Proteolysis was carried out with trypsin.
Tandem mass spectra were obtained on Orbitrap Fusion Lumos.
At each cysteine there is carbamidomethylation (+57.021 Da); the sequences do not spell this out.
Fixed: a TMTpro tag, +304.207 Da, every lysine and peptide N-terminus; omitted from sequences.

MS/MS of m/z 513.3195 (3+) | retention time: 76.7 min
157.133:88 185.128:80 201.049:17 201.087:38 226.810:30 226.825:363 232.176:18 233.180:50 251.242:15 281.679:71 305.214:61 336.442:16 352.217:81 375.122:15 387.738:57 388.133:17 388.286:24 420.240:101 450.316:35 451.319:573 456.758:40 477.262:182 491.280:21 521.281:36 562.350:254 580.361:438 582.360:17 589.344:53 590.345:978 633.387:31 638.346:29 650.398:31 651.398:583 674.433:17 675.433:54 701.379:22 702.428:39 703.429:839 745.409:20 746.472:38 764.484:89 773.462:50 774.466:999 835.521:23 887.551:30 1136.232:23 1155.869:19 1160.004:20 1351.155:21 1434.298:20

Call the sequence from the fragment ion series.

Given a precursor m/z of 513.3195 and a charge of 3+, the neutral mass equals 1536.937 Da.

From a start of water plus a proton (19.018), the y ions read from the C-terminal end:
y1 451.319: +432.301 = K(+304.21)
y2 580.361: +129.042 = E
y3 651.398: +71.037 = A
y4 764.484: +113.086 = L/I
y5 835.521: +71.037 = A
The whole peptide (MH+) lies 702.42 above the last y ion, matching an open gap

b fragments, read from the N-terminus, starting with one proton (1.007):
b1 420.240: +419.233 = D with the terminal +304.21
b2 477.262: +57.022 = G
b3 590.345: +113.083 = L/I
b4 703.429: +113.084 = L/I
b5 774.466: +71.037 = A
b6 887.551: +113.085 = L/I
Spacing between the final b ion and MH+ minus water: 632.38 = an open gap

Assigned peptide DGLLAIAEK, theoretical mass 1536.937 Da. The ladders do not distinguish L from I.

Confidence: very strong, 99%
Fragment ions:
ion	m/z
int(LA-CO)	157.133
int(LA)	185.128
int(AE)	201.087
y2-H2O²⁺	281.679
intact tag	305.214
b1	420.240
y1	451.319
b2	477.262
a3	562.350
y2	580.361
b3	590.345
y3-H2O	633.387
y3	651.398
a4	675.433
b4	703.429
y4-H2O	746.472
y4	764.484
b5	774.466
y5	835.521
b6	887.551